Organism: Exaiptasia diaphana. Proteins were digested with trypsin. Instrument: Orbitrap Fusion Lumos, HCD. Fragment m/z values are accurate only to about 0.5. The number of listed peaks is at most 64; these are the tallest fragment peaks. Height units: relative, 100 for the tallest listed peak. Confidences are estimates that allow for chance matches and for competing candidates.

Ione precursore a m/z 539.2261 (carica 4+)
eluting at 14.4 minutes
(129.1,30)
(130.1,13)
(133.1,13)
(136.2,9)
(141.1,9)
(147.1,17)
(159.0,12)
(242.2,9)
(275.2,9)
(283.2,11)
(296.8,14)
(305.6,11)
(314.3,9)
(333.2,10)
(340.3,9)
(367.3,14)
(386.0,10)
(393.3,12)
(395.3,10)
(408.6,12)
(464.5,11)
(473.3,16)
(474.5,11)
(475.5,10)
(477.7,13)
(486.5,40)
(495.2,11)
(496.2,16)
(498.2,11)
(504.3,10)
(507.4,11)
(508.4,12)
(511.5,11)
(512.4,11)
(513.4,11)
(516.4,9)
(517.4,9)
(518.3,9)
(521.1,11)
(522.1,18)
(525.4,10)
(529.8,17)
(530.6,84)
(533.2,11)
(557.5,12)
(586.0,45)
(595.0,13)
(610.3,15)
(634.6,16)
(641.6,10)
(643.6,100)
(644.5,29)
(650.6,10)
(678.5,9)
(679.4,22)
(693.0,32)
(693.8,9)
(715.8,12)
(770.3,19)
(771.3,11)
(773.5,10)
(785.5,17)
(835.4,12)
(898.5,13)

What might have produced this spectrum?
1) DHAGDNC[Carbamidomethyl]VDGC[Carbamidomethyl]FKEC[Carbamidomethyl]GGKK (prob. 0.99)

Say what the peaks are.
147.1 y1, 275.2 y2, 678.5 y6, 557.5 y9^2, 586.0 y10^2, 643.6 y11^2, 693.0 y12^2, 496.2 b5, 610.3 b6, 770.3 b7, 386.0 b7^2, 521.1 b10^2, 129.1 y1-H2O, 771.3 b7 isotope